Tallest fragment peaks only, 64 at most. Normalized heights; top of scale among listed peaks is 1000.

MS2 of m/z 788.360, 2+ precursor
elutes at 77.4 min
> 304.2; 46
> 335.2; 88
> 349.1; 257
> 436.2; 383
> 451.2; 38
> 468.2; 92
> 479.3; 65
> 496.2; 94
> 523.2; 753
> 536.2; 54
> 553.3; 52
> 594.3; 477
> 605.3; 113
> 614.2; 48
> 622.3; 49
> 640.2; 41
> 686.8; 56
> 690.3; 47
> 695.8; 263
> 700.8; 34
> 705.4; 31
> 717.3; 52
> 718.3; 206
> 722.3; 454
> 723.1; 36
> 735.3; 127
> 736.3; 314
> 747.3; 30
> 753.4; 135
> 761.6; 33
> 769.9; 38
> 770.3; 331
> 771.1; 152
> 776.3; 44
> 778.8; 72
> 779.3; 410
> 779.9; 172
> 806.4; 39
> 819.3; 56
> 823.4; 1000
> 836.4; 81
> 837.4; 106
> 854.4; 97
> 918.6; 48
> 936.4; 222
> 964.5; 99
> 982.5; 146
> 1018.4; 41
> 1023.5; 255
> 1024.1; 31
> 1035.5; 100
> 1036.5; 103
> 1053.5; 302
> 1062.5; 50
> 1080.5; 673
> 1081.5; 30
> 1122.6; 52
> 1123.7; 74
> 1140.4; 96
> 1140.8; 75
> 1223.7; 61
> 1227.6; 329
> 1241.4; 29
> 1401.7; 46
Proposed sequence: ANYFGSLTQASTC[Carbamidomethyl]R
Posterior probability: 0.99
PTMs: carbamidomethylation on C13; Molecular formula: C66H102N20O23S; Theoretical neutral mass: 1574.7147 Da; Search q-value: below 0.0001; Protein match: inositol-3-phosphate synthase (AB1Y20_023734, A0AB34JEP3); Residues: 328-341
Annotated peaks: 823.4 y7; 523.2 y4; 1080.5 y10; 594.3 y5; 722.3 y6; 779.3 prec-18^2; 436.2 y3; 1227.6 y11; 736.3 b7-17; 1053.5 b10; 695.8 y12^2; 349.1 b3; 1023.5 y9; 936.4 y8; 982.5 b9; 753.4 b7; 735.3 b7-18; 605.3 y11-18^2; 837.4 b8-17; 1036.5 b10-17; 1035.5 b10-18; 964.5 b9-18; 854.4 b8; 1140.4 b11; 496.2 b4; 468.2 a4; 335.2 y2; 836.4 b8-18; 479.3 b4-17; 1223.7 b12-18; 536.2 b5-17; 553.3 b5; 1122.6 b11-18; 1062.5 y10-18; 622.3 b6-18; 918.6 y8-18; 614.2 y11^2; 1401.7 b13; 640.2 b6; 806.4 y7-17; 1081.5 y10 13C

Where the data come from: Taxon: Prymnesium parvum. Conditions of this sample: strain: 12B1; material: lyophilized cell pellet; extract: tryptic peptides (urea/SDS lysate). The protease used was trypsin. Instrument: Orbitrap Fusion (fragmentation by CID). Fragments were measured at unit resolution, so match them within 0.5 m/z.